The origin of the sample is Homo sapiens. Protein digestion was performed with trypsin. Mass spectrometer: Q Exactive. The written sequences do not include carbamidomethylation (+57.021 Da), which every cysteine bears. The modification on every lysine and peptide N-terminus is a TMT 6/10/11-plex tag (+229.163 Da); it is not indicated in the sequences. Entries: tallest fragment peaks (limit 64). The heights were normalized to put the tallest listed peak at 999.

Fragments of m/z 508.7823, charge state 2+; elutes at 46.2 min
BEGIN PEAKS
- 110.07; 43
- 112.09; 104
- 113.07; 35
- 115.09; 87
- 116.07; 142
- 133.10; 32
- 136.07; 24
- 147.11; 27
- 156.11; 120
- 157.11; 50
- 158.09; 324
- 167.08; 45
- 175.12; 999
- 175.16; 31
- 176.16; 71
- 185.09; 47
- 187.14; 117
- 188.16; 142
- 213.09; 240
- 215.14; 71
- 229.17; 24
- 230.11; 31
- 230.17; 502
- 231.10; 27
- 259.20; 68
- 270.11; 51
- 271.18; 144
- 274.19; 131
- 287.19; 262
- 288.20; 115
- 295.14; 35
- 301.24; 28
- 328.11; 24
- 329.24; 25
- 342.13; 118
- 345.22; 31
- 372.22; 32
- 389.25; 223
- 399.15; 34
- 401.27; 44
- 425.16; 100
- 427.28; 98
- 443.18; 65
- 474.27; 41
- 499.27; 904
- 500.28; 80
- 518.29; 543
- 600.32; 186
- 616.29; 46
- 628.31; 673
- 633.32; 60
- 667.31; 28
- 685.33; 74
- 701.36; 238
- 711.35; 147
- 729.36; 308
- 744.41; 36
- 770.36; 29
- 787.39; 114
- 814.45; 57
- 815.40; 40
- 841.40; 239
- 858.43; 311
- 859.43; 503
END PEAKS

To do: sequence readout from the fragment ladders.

The precursor sits at m/z 508.7823 with charge 2+, so the neutral mass is 1015.550 Da.

y series, read from the C-terminus, starting from water plus a proton (19.018):
y1 175.12: +156.10 = R
y2 288.20: +113.08 = L/I
y3 389.25: +101.05 = T
y4 518.29: +129.04 = E
y5 633.32: +115.03 = D
Remaining mass between the last y ion and MH+: 383.24 = possibly G + P, after taking off the terminal +229.16

In the b series, reading runs from the N-terminus and begins at a proton (1.007):
b1 287.19: +286.18 = G with the terminal +229.16
b3 499.27: +212.08 = possibly D + P
b4 628.31: +129.04 = E
b5 729.36: +101.05 = T
Difference between MH+ less water and the last b ion: 269.19 = possibly L/I + R

Across the two ladders, b 287.19 to the complement of y 633.32: 97.05 = P

GPDETLR is the matched peptide, and its calculated mass is 1015.550 Da. The ladders do not distinguish L from I.

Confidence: secure
Ion assignments: 175.12 y1, 499.27 b3, 628.31 b4, 518.29 y4, 230.17 whole tag, 158.09 y1-NH3, 729.36 b5, 287.19 b1, 213.09 internal PD, 701.36 a5, 389.25 y3, 600.32 a4, 711.35 b5-H2O, 271.18 y2-NH3, 342.13 internal PDE, 187.14 internal TL-CO, 288.20 y2, 112.09 imm R-NH3, 500.28 y4-H2O, 215.14 internal TL, 259.20 a1, 443.18 internal PDET, 633.32 y5, 157.11 y1-H2O, 185.09 internal PD-CO, 616.29 y5-NH3, 372.22 y3-NH3, 231.10 internal ET